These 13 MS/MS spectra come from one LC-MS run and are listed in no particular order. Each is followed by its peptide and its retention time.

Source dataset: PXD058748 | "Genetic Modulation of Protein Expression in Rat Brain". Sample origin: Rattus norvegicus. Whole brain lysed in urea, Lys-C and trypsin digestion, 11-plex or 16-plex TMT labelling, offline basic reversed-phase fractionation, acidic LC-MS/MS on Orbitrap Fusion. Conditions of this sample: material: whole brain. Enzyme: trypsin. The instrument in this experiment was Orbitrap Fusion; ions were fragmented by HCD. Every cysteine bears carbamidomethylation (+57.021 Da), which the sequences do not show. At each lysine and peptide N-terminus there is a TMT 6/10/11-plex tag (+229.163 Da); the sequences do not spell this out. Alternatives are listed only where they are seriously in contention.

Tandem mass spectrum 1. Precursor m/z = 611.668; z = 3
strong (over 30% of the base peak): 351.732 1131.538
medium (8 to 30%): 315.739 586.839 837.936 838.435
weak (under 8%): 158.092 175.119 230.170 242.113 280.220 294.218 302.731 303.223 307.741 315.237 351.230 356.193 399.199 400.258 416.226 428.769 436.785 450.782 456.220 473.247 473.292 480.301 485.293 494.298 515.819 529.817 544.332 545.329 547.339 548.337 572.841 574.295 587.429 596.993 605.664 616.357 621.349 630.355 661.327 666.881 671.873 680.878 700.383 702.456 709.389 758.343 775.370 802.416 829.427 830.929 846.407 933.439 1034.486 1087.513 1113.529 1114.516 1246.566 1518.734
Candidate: KDPTSANSTGPSGR
Est. probability: 0.99
Alternative assignments: none close
Fragment assignments: 158.092 = y1-NH3; 175.119 = y1; 230.170 = tag ion; 242.113 = int GPS; 294.218 = b1++; 351.732 = b2++; 399.199 = y4-NH3; 400.258 = b3++; 416.226 = y4; 450.782 = b4++; 456.220 = y5-NH3; 473.247 = y5; 485.293 = b5-H2O++; 494.298 = b5++; 529.817 = b6++; 574.295 = y6; 586.839 = b7++; 587.429 = b1; 605.664 = precursor-H2O+++; 621.349 = b8-H2O++; 630.355 = b8++; 661.327 = y7; 671.873 = b9-H2O++; 680.878 = b9++; 700.383 = b10-H2O++; 702.456 = b2; 709.389 = b10++; 758.343 = y8-NH3; 775.370 = y8; 846.407 = y9; 933.439 = y10; 1034.486 = y11; 1113.529 = y12-H2O; 1114.516 = y12-NH3; 1131.538 = y12; 1246.566 = y13
Eluted at 11.1 min

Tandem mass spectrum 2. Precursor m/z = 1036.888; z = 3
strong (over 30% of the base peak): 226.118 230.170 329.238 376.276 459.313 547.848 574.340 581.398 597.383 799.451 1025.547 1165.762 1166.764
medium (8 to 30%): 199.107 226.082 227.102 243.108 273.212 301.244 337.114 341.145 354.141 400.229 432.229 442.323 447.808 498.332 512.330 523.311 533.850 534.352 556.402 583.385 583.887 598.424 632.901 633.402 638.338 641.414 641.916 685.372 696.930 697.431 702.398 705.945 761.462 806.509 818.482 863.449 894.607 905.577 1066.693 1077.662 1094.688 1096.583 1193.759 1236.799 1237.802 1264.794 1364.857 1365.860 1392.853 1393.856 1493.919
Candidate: VLRPQVTAVAQQNQGEAPEPQDM[Oxidation]K
Est. probability: 0.99
Alternative assignments: none close
Fragment assignments: 230.170 = tag ion; 301.244 = a1; 329.238 = b1; 341.145 = int PQD; 376.276 = y1; 400.229 = y5-CH4SO++; 432.229 = y5++; 442.323 = b2; 459.313 = y2-CH4SO; 512.330 = b7++; 523.311 = y2; 547.848 = b8++; 574.340 = y3-CH4SO; 581.398 = b3-NH3; 597.383 = b9++; 598.424 = b3; 632.901 = b10++; 633.402 = b10++ 13C; 638.338 = y3; 696.930 = b11++; 697.431 = b11++ 13C; 702.398 = y4-CH4SO; 799.451 = y5-CH4SO; 806.509 = b5-NH3; 863.449 = y5; 905.577 = b6-NH3; 1025.547 = y7-CH4SO; 1066.693 = a8; 1077.662 = b8-NH3; 1094.688 = b8; 1096.583 = y8-CH4SO; 1165.762 = a9; 1166.764 = a9 13C; 1193.759 = b9; 1236.799 = a10; 1237.802 = a10 13C; 1264.794 = b10; 1364.857 = a11; 1365.860 = a11 13C; 1392.853 = b11; 1393.856 = b11 13C
Eluted at 27.5 min

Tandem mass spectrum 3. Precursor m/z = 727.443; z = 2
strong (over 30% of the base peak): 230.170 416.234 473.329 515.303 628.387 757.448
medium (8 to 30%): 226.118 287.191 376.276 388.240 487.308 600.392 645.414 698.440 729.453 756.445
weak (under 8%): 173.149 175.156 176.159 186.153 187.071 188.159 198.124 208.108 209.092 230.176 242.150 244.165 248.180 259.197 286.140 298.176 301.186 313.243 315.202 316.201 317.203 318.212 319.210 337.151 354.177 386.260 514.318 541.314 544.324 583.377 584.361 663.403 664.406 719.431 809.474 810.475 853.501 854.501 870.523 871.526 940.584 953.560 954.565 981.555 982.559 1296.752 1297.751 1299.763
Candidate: GEVLQPQPK
Est. probability: 0.99
Alternative assignments: none close
Fragment assignments: 198.124 = int QP-CO; 226.118 = int QP; 230.170 = tag ion; 242.150 = int LQ; 259.197 = a1; 287.191 = b1; 354.177 = int QPQ; 376.276 = y1; 388.240 = a2; 416.234 = b2; 473.329 = y2; 487.308 = a3; 515.303 = b3; 583.377 = y3-H2O; 600.392 = a4; 628.387 = b4; 698.440 = y4; 756.445 = b5; 809.474 = y5-NH3; 853.501 = b6; 953.560 = a7; 981.555 = b7
Eluted at 21.9 min

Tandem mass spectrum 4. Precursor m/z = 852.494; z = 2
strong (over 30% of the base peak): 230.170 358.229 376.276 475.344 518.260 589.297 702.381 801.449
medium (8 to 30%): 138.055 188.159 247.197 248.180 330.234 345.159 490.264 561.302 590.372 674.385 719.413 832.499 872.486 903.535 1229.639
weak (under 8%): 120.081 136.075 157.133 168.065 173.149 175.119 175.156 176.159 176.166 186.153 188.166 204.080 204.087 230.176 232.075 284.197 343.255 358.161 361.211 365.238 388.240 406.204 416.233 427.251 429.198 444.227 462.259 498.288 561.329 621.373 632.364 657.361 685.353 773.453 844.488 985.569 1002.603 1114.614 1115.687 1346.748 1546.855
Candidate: QCALVALEDVK
Est. probability: 0.99
Alternative assignments: none close
Fragment assignments: 204.080 = int CA-CO; 230.170 = tag ion; 232.075 = int CA; 284.197 = int ALV; 330.234 = a1; 345.159 = int CAL; 358.161 = int LED; 358.229 = b1; 376.276 = y1; 429.198 = int ALED; 444.227 = int CALV; 475.344 = y2; 490.264 = a2; 518.260 = b2; 561.302 = a3; 589.297 = b3; 590.372 = y3; 674.385 = a4; 685.353 = b4-NH3; 702.381 = b4; 719.413 = y4; 773.453 = a5; 801.449 = b5; 832.499 = y5; 844.488 = a6; 872.486 = b6; 903.535 = y6; 985.569 = b7; 1002.603 = y7; 1114.614 = b8; 1115.687 = y8; 1229.639 = b9; 1346.748 = y10
Eluted at 43.4 min

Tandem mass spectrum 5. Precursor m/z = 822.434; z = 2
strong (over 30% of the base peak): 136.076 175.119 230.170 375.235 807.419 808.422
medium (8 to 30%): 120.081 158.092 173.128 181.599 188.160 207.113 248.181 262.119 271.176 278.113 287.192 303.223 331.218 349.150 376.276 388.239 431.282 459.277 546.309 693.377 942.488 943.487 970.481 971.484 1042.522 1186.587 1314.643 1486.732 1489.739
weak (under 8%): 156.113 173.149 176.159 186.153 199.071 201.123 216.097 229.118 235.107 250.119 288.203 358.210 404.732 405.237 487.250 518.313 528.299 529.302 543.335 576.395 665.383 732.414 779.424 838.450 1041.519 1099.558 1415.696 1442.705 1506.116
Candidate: TGASFNYAVESIR
Est. probability: 0.99
Alternative assignments: none close
Fragment assignments: 120.081 = immonium F; 136.076 = immonium Y; 158.092 = y1-NH3; 173.128 = int SI-CO; 175.119 = y1; 201.123 = int SI; 207.113 = int SF-CO; 216.097 = int GAS; 229.118 = int VE; 230.170 = tag ion; 235.107 = int SF; 250.119 = int NY-CO; 262.119 = int FN; 271.176 = y2-NH3; 278.113 = int NY; 288.203 = y2; 303.223 = a1; 331.218 = b1; 349.150 = int SFN; 358.210 = y3-NH3; 375.235 = y3; 388.239 = b2; 431.282 = a3; 459.277 = b3; 487.250 = y4-NH3; 518.313 = a4; 528.299 = b4-H2O; 546.309 = b4; 665.383 = a5; 693.377 = b5; 779.424 = a6; 807.419 = b6; 942.488 = a7; 943.487 = a7 13C; 970.481 = b7; 1041.519 = b8
Eluted at 36.8 min

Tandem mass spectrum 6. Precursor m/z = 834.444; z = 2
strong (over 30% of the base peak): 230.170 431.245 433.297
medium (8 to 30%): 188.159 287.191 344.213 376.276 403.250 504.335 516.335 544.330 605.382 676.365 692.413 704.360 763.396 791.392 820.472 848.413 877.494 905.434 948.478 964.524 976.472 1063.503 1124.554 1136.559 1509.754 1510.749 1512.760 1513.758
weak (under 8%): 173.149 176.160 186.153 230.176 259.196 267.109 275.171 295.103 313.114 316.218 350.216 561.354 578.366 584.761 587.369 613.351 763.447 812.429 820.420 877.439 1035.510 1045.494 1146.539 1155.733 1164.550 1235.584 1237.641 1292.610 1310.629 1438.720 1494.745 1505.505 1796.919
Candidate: GGSLCSGGASTAGK
Est. probability: 0.99
Alternative assignments: none close
Fragment assignments: 230.170 = tag ion; 259.196 = a1; 287.191 = b1; 316.218 = a2; 344.213 = b2; 376.276 = y1; 403.250 = a3; 431.245 = b3; 433.297 = y2; 504.335 = y3; 516.335 = a4; 544.330 = b4; 587.369 = y4-H2O; 605.382 = y4; 676.365 = a5; 692.413 = y5; 704.360 = b5; 763.396 = a6; 763.447 = y6; 791.392 = b6; 820.420 = a7; 820.472 = y7; 848.413 = b7; 877.439 = a8; 877.494 = y8; 905.434 = b8; 948.478 = a9; 964.524 = y9; 976.472 = b9; 1035.510 = a10; 1045.494 = b10-H2O; 1063.503 = b10; 1124.554 = y10; 1136.559 = a11; 1146.539 = b11-H2O; 1164.550 = b11; 1235.584 = b12; 1237.641 = y11; 1292.610 = b13
Eluted at 17.1 min

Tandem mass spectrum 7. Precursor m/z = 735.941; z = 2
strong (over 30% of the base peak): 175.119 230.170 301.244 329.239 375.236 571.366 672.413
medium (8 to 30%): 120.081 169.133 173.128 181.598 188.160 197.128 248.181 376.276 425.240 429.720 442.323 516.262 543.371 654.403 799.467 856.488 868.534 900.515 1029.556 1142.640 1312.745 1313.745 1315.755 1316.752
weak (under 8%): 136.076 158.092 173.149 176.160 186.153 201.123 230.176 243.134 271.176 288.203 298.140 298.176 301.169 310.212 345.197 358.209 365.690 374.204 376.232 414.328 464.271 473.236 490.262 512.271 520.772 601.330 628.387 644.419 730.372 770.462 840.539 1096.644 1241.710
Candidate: VLETPVIDSIR
Est. probability: 0.99
Alternative assignments: none close
Fragment assignments: 158.092 = y1-NH3; 169.133 = int PV-CO; 173.128 = int SI-CO; 175.119 = y1; 197.128 = int PV; 201.123 = int SI; 230.170 = tag ion; 243.134 = int LE; 271.176 = y2-NH3; 288.203 = y2; 298.176 = int TPV; 301.244 = a1; 310.212 = int PVI; 329.239 = b1; 358.209 = y3-NH3; 375.236 = y3; 414.328 = a2; 425.240 = int PVID; 442.323 = b2; 473.236 = y4-NH3; 490.262 = y4; 512.271 = int PVIDS; 543.371 = a3; 571.366 = b3; 644.419 = a4; 654.403 = b4-H2O; 672.413 = b4; 799.467 = y7; 840.539 = a6; 868.534 = b6; 900.515 = y8; 1029.556 = y9; 1096.644 = b8; 1142.640 = y10
Eluted at 43.3 min

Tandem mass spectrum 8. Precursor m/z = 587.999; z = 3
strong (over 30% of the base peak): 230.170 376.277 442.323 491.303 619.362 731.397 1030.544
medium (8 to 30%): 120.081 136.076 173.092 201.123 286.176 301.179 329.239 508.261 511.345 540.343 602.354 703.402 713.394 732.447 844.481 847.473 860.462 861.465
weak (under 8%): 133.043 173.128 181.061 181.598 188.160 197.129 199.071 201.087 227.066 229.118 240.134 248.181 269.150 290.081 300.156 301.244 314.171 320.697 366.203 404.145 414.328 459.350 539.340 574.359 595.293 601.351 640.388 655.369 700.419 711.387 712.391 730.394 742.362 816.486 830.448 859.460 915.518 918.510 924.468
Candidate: VLCELADLQDK
Est. probability: 0.99
Alternative assignments: none close
Fragment assignments: 133.043 = immonium C(cam); 201.123 = int DL-CO; 229.118 = int DL; 230.170 = tag ion; 290.081 = int CE; 300.156 = int LAD; 301.179 = y3-H2O++; 301.244 = a1; 314.171 = int ELA; 329.239 = b1; 376.277 = y1; 414.328 = a2; 442.323 = b2; 491.303 = y2; 574.359 = a3; 601.351 = y3-H2O; 602.354 = b3; 619.362 = y3; 703.402 = a4; 731.397 = b4; 732.447 = y4; 816.486 = a5; 830.448 = y5-NH3; 844.481 = b5; 847.473 = y5; 915.518 = b6; 918.510 = y6; 1030.544 = b7
Eluted at 50.7 min

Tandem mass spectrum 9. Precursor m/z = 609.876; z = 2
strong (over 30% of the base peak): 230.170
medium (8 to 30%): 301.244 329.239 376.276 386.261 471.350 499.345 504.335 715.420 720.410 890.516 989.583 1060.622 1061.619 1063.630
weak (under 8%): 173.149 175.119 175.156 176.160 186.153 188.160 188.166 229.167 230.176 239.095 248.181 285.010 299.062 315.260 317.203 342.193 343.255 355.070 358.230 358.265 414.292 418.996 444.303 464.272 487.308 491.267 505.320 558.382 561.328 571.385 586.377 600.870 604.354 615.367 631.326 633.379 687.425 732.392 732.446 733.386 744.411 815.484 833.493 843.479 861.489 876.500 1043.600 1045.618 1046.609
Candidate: VGISEQK
Est. probability: 0.99
Alternative assignments: none close
Fragment assignments: 230.170 = tag ion; 301.244 = a1; 329.239 = b1; 358.265 = a2; 376.276 = y1; 386.261 = b2; 471.350 = a3; 487.308 = y2-NH3; 499.345 = b3; 504.335 = y2; 558.382 = a4; 586.377 = b4; 600.870 = precursor-H2O++; 615.367 = y3-H2O; 633.379 = y3; 687.425 = a5; 715.420 = b5; 720.410 = y4; 815.484 = y5-H2O; 833.493 = y5; 843.479 = b6; 890.516 = y6
Eluted at 20.4 min

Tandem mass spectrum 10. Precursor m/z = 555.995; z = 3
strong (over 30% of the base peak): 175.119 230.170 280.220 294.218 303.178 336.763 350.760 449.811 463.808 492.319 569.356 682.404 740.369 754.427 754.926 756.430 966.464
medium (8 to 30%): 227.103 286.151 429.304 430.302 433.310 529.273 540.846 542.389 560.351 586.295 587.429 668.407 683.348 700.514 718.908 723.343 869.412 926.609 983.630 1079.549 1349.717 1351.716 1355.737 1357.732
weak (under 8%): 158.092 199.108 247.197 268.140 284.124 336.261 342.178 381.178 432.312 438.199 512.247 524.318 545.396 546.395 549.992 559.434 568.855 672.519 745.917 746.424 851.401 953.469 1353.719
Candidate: KLPEGPGPEQR
Est. probability: 0.99
Alternative assignments: none close
Fragment assignments: 158.092 = y1-NH3; 175.119 = y1; 199.108 = int PE-CO; 227.103 = int PE; 230.170 = tag ion; 284.124 = int PEG; 286.151 = y2-NH3; 294.218 = b1++; 303.178 = y2; 342.178 = y6++; 350.760 = b2++; 381.178 = int PEGP; 438.199 = int PEGPG; 463.808 = b4++; 492.319 = b5++; 512.247 = y4-NH3; 529.273 = y4; 540.846 = b6++; 549.992 = precursor-H2O+++; 559.434 = a1; 560.351 = b7-H2O++; 569.356 = b7++; 586.295 = y5; 587.429 = b1; 672.519 = a2; 682.404 = b9++; 683.348 = y6; 700.514 = b2; 723.343 = y7-NH3; 740.369 = y7; 851.401 = y8-H2O; 869.412 = y8; 926.609 = b4; 966.464 = y9; 983.630 = b5; 1079.549 = y10
Eluted at 17.6 min

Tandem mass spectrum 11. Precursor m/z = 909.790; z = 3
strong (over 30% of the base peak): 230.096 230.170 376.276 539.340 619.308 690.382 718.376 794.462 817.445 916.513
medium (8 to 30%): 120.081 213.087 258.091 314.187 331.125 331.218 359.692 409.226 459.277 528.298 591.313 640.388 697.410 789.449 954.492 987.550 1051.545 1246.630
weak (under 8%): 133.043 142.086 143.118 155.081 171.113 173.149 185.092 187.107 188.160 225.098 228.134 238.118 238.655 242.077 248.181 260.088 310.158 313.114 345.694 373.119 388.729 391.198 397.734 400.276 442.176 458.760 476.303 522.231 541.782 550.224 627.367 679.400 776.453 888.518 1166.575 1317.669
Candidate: TQCVVVAGSDAFPDPCPGTYK
Est. probability: 0.99
Alternative assignments: none close
Fragment assignments: 120.081 = immonium F; 133.043 = immonium C(cam); 143.118 = int VA-CO; 155.081 = int PG; 171.113 = int VA; 185.092 = int PD-CO; 213.087 = int PD; 228.134 = int VAG; 230.096 = int PC-CO; 230.170 = tag ion; 242.077 = int GSD-H2O; 258.091 = int PC; 260.088 = int GSD; 331.125 = int AGSD; 331.218 = b1; 373.119 = int DPC; 376.276 = y1; 388.729 = y5-H2O++; 397.734 = y5++; 459.277 = b2; 539.340 = y2; 591.313 = a3; 619.308 = b3; 640.388 = y3; 679.400 = y4-H2O; 690.382 = a4; 697.410 = y4; 718.376 = b4; 776.453 = y5-H2O; 789.449 = a5; 794.462 = y5; 817.445 = b5; 888.518 = a6; 916.513 = b6; 954.492 = y6; 987.550 = b7; 1051.545 = y7; 1166.575 = y8; 1246.630 = b10; 1317.669 = b11
Eluted at 41.2 min

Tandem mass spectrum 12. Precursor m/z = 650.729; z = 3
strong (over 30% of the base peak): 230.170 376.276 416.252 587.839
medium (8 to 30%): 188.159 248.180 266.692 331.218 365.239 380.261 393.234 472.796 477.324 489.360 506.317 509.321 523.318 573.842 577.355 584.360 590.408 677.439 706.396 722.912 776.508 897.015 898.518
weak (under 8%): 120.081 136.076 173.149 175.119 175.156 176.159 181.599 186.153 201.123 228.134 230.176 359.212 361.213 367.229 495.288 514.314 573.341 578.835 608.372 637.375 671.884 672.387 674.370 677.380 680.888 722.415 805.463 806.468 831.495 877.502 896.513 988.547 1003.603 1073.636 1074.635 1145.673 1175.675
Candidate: EKDLTEVSTLK
Est. probability: 0.99
Alternative assignments: none close
Fragment assignments: 230.170 = tag ion; 331.218 = a1; 359.212 = b1; 376.276 = y1; 416.252 = b3++; 472.796 = b4++; 489.360 = y2; 495.288 = y7-NH3++; 514.314 = b5-H2O++; 523.318 = b5++; 578.835 = b6-H2O++; 587.839 = b6++; 590.408 = y3; 637.375 = b7++; 671.884 = b8-H2O++; 672.387 = b8-H2O++ 13C; 677.439 = y4; 680.888 = b8++; 722.415 = b9-H2O++; 722.912 = b9-H2O++ 13C; 776.508 = y5; 831.495 = b3
Eluted at 32.3 min

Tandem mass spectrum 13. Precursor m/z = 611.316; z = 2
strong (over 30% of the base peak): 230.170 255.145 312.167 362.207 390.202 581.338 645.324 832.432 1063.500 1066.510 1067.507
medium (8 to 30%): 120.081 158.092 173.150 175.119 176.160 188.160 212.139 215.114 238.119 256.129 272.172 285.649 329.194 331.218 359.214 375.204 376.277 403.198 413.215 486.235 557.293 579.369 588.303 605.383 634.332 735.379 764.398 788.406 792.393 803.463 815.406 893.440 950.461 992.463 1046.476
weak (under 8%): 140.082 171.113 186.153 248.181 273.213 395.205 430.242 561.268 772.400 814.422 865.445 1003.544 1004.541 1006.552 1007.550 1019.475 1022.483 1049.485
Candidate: CPTGFTGPR
Est. probability: 0.99
Alternative assignments: none close
Fragment assignments: 120.081 = immonium F; 158.092 = y1-NH3; 175.119 = y1; 230.170 = tag ion; 238.119 = int PTG-H2O; 255.145 = y2-NH3; 256.129 = int PTG; 272.172 = y2; 312.167 = y3-NH3; 329.194 = y3; 362.207 = a1; 390.202 = b1; 403.198 = int PTGF; 413.215 = y4-NH3; 430.242 = y4; 561.268 = int PTGFTG; 588.303 = b3; 634.332 = y6; 645.324 = b4; 735.379 = y7; 764.398 = a5; 792.393 = b5; 814.422 = y8-H2O; 815.406 = y8-NH3; 832.432 = y8; 865.445 = a6; 893.440 = b6; 950.461 = b7
Eluted at 19.0 min